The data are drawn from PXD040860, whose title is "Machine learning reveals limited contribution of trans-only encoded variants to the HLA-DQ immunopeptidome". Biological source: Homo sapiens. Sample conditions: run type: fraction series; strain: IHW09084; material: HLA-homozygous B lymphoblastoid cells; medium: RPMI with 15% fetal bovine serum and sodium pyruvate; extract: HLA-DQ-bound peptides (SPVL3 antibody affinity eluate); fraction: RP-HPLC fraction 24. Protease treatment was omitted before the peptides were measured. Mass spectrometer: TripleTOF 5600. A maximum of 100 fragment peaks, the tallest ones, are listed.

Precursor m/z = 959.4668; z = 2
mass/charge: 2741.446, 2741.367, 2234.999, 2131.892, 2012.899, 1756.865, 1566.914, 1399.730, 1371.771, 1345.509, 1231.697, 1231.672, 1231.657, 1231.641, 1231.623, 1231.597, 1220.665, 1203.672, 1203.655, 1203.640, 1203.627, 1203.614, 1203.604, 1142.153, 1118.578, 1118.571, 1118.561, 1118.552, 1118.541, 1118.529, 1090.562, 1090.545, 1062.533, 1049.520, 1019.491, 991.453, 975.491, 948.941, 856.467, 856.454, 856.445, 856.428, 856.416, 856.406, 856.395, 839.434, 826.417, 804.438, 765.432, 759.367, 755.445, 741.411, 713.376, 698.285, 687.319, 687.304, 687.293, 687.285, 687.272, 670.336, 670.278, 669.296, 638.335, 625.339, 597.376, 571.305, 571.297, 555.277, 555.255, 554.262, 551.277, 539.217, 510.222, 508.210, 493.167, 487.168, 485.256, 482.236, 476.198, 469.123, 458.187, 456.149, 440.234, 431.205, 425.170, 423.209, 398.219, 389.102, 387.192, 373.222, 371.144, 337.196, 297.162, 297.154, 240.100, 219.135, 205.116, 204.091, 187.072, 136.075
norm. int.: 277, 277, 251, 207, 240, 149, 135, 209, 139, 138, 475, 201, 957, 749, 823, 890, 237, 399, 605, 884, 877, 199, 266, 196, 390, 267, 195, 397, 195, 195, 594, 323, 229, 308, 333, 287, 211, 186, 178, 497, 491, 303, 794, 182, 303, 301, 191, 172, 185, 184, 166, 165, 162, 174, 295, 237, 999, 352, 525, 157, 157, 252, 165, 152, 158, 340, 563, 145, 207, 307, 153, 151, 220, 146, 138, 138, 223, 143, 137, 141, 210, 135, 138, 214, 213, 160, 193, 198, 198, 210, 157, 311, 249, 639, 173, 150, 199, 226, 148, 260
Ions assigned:
m/z 687.293: y6
m/z 571.297: b4
m/z 856.428: b7
m/z 1019.491: b8
m/z 1118.561: b9
m/z 1231.641: b10
m/z 1399.730: b12
m/z 1090.562: a9
m/z 1203.655: a10
m/z 136.075: imm(Y)
Possible identities:
1. RIWDVADYVIPAQEEN (very likely, 90%)
Modified residues: none
Intensity explained: 16%
Protein: P2X purinoceptor 4 (P2RX4, Q99571)
Taxon: Homo sapiens
Observed mass: 1916.919 Da
Stretches of unproven order: R1-D4, V5-D7, P11-A12, Q13-N16